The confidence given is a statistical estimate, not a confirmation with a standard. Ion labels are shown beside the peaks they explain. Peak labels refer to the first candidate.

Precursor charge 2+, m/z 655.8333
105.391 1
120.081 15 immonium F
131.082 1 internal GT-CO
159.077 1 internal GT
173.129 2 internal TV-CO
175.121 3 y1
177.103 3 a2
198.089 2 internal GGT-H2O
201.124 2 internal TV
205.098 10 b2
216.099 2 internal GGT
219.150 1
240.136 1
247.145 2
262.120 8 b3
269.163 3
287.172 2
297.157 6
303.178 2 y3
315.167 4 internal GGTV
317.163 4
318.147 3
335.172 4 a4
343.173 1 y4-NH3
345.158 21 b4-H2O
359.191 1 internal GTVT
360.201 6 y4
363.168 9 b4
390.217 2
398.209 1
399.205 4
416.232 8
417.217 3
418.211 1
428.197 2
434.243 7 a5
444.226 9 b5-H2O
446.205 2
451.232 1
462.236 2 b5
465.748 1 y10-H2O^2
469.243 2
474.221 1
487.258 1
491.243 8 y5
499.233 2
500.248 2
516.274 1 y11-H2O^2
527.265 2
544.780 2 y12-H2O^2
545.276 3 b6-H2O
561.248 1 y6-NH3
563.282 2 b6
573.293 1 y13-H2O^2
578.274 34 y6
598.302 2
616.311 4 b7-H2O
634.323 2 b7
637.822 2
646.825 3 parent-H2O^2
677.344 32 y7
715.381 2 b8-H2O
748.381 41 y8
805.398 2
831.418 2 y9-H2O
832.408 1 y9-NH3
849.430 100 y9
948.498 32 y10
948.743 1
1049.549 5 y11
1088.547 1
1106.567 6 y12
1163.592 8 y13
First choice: FGGTVTAVSMGGAR
Probability: 0.99
Alternatives: none in contention
Mods: none
Mass error: +5.5 ppm
Explained intensity: 86%
Taxon: Acididesulfobacillus acetoxydans
Measured neutral mass: 1309.652 Da
Order not shown by the fragments: G12-A13

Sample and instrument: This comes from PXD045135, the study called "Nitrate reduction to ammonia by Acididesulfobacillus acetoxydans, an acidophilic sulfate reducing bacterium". The sample was obtained from Acididesulfobacillus acetoxydans. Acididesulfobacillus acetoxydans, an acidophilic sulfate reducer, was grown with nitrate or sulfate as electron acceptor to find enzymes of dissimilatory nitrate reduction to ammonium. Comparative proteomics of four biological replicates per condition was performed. The sample: strain: DSM 29876; material: cells; medium: anoxic basal medium with glycerol and yeast extract; time: mid-exponential phase; treatment: sulfate as electron acceptor (20 mM sulfate). Cleaved with trypsin. Fragment spectra were generated by HCD and measured on Orbitrap Exploris 480.